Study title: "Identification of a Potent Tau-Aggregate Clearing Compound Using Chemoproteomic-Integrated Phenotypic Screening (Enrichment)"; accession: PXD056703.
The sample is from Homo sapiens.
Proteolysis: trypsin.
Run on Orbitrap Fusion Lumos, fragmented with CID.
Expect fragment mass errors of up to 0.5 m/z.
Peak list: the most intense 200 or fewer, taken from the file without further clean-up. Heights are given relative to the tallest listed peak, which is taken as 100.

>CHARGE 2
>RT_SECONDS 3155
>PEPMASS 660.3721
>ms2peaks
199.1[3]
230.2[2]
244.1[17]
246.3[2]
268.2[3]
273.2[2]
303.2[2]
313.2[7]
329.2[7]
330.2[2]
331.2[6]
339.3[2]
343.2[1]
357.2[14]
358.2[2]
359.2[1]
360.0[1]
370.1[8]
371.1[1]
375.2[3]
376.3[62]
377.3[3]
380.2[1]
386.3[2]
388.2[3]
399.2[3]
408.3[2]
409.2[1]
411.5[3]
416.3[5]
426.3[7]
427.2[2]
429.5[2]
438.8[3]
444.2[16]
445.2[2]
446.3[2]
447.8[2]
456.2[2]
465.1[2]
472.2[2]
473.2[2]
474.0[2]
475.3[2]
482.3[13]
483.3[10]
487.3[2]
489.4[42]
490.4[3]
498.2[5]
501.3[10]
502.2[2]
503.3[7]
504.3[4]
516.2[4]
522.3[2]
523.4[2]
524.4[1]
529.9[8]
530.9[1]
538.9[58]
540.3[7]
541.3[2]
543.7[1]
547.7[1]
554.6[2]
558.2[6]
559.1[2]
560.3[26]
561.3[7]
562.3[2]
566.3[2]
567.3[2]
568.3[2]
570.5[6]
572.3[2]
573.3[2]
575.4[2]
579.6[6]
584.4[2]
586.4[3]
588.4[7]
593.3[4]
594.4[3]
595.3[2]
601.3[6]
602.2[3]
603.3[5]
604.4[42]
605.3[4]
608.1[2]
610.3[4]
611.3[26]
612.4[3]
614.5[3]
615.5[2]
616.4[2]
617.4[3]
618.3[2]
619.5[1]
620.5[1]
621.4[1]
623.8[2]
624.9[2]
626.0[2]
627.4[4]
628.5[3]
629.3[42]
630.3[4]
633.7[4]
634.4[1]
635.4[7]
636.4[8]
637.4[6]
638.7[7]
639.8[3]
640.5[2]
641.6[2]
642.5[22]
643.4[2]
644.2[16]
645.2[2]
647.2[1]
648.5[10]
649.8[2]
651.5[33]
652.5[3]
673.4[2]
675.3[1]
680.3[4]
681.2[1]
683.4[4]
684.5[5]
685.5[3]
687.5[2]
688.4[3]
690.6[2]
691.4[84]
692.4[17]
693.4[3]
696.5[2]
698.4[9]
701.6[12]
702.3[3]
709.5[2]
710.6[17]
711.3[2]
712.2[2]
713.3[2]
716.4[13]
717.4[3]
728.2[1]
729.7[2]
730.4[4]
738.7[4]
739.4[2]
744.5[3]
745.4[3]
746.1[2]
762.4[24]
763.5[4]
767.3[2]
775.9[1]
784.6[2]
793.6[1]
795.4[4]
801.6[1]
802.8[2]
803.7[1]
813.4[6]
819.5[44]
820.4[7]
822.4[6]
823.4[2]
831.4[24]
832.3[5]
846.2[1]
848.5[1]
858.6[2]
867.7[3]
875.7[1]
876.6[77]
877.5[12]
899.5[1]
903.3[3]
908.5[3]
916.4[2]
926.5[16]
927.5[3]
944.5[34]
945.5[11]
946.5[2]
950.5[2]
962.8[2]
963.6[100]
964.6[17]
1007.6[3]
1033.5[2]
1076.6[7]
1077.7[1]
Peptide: SGVISGGASDLK[TMT6plex]
Confidence in the match: 0.99
Precursor error: +0.1 ppm
Measured neutral mass: 1318.730 Da
Ion assignments: 244.1 b3, 329.2 a4, 357.2 b4, 376.3 y1, 377.3 y1 M+1, 416.3 a5, 426.3 b5-H2O, 427.2 b5-H2O M+1, 444.2 b5, 445.2 b5 M+1, 482.3 y8 2+, 489.4 y2, 490.4 y2 M+1, 501.3 b6, 502.2 b6 M+1, 538.9 y9 2+, 540.3 b7-H2O, 541.3 b7-H2O M+1, 558.2 b7, 559.1 b7 M+1, 586.4 y3-H2O, 604.4 y3, 605.3 y3 M+1, 611.3 b8-H2O, 612.4 b8-H2O M+1, 629.3 b8, 630.3 b8 M+1, 651.5 parent-H2O 2+, 673.4 y4-H2O, 691.4 y4, 692.4 y4 M+1, 698.4 b9-H2O, 716.4 b9, 717.4 b9 M+1, 744.5 y5-H2O, 762.4 y5, 763.5 y5 M+1, 813.4 b10-H2O, 819.5 y6, 820.4 y6 M+1, 831.4 b10, 832.3 b10 M+1, 876.6 y7, 877.5 y7 M+1, 926.5 b11-H2O, 927.5 b11-H2O M+1, 944.5 b11, 963.6 y8, 964.6 y8 M+1, 1076.6 y9, 1077.7 y9 M+1